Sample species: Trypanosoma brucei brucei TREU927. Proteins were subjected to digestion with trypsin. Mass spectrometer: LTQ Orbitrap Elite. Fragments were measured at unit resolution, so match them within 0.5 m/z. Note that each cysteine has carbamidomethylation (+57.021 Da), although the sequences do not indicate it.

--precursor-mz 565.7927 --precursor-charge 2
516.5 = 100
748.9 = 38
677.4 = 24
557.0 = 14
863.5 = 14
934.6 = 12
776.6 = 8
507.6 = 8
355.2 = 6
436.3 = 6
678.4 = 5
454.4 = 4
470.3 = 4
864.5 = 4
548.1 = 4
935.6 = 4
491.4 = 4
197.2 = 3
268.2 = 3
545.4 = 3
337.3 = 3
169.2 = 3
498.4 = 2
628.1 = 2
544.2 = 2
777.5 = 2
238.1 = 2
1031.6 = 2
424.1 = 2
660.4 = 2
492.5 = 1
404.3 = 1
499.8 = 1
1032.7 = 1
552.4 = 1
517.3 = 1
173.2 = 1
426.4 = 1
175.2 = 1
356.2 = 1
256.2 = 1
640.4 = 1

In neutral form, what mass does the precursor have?
The expression (m/z − 1.00728) × 2 evaluates to 1129.571 Da.

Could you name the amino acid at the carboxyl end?
It is arginine (R).

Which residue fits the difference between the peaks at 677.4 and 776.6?
The two peaks differ by 99.2; this matches valine (V), residue mass 99.1.

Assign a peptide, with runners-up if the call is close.
* VPASVDASTQR 99%

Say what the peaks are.
516.5 (y10(2+)), 677.4 (y6), 557.0 (precursor-H2O(2+)), 863.5 (y8), 934.6 (y9), 776.6 (y7), 507.6 (y10-H2O(2+)), 355.2 (b4), 436.3 (b5-H2O), 678.4 (y6+i), 454.4 (b5), 864.5 (y8+i), 935.6 (y9+i), 491.4 (y4), 197.2 (b2), 268.2 (b3), 545.4 (y5-NH3), 337.3 (b4-H2O), 169.2 (a2), 777.5 (y7+i), 492.5 (y4+i), 175.2 (y1), 356.2 (b4+i), 640.4 (b7)